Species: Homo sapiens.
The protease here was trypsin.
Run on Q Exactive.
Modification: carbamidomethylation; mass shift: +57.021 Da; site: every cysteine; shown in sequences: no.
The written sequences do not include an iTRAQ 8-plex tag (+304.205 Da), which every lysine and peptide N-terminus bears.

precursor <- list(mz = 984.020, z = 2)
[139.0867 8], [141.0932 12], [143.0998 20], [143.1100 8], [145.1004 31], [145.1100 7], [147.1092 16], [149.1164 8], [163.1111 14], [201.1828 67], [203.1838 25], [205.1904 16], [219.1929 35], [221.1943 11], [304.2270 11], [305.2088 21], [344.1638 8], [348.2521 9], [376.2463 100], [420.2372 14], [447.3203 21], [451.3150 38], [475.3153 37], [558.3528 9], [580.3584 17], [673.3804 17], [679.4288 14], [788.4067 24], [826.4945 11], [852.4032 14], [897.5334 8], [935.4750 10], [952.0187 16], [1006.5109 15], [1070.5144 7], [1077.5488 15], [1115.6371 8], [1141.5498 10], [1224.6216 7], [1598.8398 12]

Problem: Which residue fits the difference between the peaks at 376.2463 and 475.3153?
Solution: That is a gap of 99.0690, so it matches valine (V) (residue mass 99.0684).

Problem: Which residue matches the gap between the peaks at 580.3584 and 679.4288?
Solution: They sit 99.0704 apart, and that matches valine (V) (residue mass 99.0684).

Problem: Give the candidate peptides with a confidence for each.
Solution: AVM(ox)DDFAAFVEK
Chance of being right: 99%
Other candidates: none found

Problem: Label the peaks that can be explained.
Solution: whole tag 305.2088; a1+ 348.2521; b1+ 376.2463; a2+ 447.3203; y1+ 451.3150; b2+ 475.3153; b3-CH4SO+ 558.3528; y2+ 580.3584; b4-CH4SO+ 673.3804; y3+ 679.4288; b5-CH4SO+ 788.4067; y4+ 826.4945; b5+ 852.4032; y5+ 897.5334; b6-CH4SO+ 935.4750; parent-CH4SO++ 952.0187; b7-CH4SO+ 1006.5109; b7+ 1070.5144; b8-CH4SO+ 1077.5488; y7+ 1115.6371; b8+ 1141.5498; b9-CH4SO+ 1224.6216

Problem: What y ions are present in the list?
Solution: y1, y2, y3, y4, y5 and y7.

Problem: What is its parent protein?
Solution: Albumin (ALB, P02768), residues 570 to 581.

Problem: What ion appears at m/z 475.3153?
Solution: The signal at m/z 475.3153 is annotated b2+: the first 2 residues (AV), charge 1+.

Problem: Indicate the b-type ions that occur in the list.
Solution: b1, b2, b5, b7 and b8.